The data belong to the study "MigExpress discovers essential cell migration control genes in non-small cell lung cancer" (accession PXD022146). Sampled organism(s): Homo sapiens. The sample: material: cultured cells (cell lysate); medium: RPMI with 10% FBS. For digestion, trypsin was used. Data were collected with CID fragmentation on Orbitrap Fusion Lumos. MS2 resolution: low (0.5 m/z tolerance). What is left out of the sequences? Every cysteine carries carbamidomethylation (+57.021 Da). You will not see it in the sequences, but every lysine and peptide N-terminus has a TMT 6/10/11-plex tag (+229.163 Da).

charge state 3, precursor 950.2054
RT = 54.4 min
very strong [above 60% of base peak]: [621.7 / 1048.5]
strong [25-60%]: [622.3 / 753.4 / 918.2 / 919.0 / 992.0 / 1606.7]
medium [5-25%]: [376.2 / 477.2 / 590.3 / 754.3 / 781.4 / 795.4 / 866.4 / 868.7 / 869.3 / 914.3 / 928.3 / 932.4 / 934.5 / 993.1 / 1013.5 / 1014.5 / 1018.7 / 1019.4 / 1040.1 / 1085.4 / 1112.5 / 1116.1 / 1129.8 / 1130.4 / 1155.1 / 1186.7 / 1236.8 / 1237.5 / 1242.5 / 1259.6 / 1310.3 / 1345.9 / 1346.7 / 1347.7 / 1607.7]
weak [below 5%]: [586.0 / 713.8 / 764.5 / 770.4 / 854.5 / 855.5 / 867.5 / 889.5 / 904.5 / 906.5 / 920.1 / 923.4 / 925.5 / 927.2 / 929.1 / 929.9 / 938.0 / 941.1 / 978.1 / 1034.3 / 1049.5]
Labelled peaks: 376.2 y1 | 477.2 y2 | 590.3 y3 | 621.7 b6++ | 713.8 b8++ | 753.4 y4 | 754.3 y4 M+1 | 770.4 b4 | 795.4 b9++ | 866.4 y5 | 867.5 y5 M+1 | 868.7 b10++ | 918.2 b11++ | 992.0 b12++ | 1013.5 y6 | 1014.5 y6 M+1 | 1048.5 b13++ | 1112.5 y7 | 1130.4 b14++ | 1155.1 y15++ | 1186.7 b15++ | 1236.8 y16++ | 1237.5 b16++ | 1242.5 b6 | 1259.6 y8 | 1606.7 y11 | 1607.7 y11 M+1
Call: FYTEKDPSYFVFLYLTK
Reliability: secure
Competing matches: none
Modifications: only the fixed ones
Formula: C132[13C]12H209N22[15N]3O34
Theoretical neutral mass: 2847.5707 Da
Mass error: +8.3 ppm
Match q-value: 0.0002
From protein: Prolyl endopeptidase-like (PREPL, Q4J6C6)
Taxon: Homo sapiens
Precursor neutral mass: 2847.594 Da